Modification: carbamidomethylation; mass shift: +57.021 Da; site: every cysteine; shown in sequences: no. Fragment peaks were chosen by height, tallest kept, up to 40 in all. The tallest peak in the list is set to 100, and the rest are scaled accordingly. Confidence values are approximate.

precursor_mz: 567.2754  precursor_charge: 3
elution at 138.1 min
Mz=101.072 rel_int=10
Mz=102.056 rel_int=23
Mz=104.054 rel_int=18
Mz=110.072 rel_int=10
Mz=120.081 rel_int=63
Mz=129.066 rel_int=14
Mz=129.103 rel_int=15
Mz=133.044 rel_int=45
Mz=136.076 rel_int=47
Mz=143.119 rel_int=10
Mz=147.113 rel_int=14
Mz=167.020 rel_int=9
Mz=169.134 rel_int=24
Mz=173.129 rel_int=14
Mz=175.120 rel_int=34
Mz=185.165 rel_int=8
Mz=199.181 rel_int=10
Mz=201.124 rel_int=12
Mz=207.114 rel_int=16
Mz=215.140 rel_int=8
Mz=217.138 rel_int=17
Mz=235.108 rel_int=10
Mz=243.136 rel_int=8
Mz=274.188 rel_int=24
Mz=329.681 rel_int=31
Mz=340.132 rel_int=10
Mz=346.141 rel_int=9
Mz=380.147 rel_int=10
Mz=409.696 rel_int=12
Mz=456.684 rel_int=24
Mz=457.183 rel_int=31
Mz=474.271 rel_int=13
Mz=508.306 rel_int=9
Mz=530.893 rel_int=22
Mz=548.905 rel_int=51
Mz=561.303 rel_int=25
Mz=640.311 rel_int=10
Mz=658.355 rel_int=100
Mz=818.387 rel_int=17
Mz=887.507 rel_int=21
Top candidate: FSEYLLECPSAEVR
Chance of being right: 99%
Modifications: only the fixed ones | Calculated mass: 1698.7923 Da | Precursor error: +7.1 ppm | Backbone bonds with an ion: 7 of 13 | Observed mass: 1698.804 Da | Order not shown by the fragments: F1-S2, E3-E7, A11-E12
Matched peaks:
ion	m/z
y1	175.120
y2	274.188
y4	474.271
y5	561.303
y6	658.355
y6 2+	329.681
y7	818.387
y7 2+	409.696
b2	235.108
b3-H2O	346.141
a2	207.114
internal-LE-CO	215.140
internal-LE	243.136
internal-SEY	380.147
imm. E	102.056
imm. F	120.081
imm. C(cam)	133.044
imm. Y	136.076

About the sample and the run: The sample is from Homo sapiens. The proteins were cleaved with trypsin. Frag. method: HCD.